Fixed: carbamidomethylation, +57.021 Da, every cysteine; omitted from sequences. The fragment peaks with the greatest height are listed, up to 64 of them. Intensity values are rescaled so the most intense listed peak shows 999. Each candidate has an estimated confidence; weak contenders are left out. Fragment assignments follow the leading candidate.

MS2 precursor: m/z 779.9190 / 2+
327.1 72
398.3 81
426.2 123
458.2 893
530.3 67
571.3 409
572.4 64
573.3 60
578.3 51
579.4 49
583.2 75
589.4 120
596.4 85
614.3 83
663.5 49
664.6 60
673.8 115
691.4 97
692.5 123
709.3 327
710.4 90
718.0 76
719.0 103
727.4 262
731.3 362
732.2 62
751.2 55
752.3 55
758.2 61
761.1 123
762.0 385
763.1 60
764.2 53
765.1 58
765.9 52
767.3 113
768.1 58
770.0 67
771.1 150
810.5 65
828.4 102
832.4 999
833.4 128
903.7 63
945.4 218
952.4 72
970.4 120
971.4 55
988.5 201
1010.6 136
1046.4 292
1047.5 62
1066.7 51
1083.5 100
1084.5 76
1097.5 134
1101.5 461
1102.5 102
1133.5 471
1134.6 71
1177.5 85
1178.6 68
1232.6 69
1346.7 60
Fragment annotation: {"458.2": "y4", "571.3": "y5", "731.3": "y6", "832.4": "y7", "945.4": "y8", "1046.4": "y9", "1133.5": "y10", "1232.6": "y11", "1346.7": "y12", "673.8": "y12²⁺", "327.1": "b3", "426.2": "b4", "614.3": "b6", "727.4": "b7", "828.4": "b8", "988.5": "b9", "1101.5": "b10", "596.4": "b6-H2O", "709.3": "b7-H2O", "810.5": "b8-H2O", "970.4": "b9-H2O", "1083.5": "b10-H2O", "398.3": "a4", "771.1": "precursor-H2O²⁺", "572.4": "y5 isotope", "732.2": "y6 isotope", "833.4": "y7 isotope", "1047.5": "y9 isotope", "1102.5": "b10 isotope", "1134.6": "y10 isotope"}
Top candidate: VINVSTITCLPADR
Confidence: 99%
Chemical formula: C66H115N19O22S
Theoretical neutral mass: 1557.8185 Da
Intensity explained: 69%
Bond coverage: 9 of 13
From protein: Mycosin-3 (mycP3, O53695)
Order taken from the database: V1-I2, P11-R14

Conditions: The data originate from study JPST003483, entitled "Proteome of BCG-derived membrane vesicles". The sample is from Mycobacterium tuberculosis variant bovis BCG. Experimental condition: strain: BCG; material: membrane vesicles; extract: SDS-PAGE in-gel tryptic digest. Peptides were produced with trypsin as the protease. Instrument used: LTQ Orbitrap Velos Pro. Fragment tolerance: 0.5 m/z.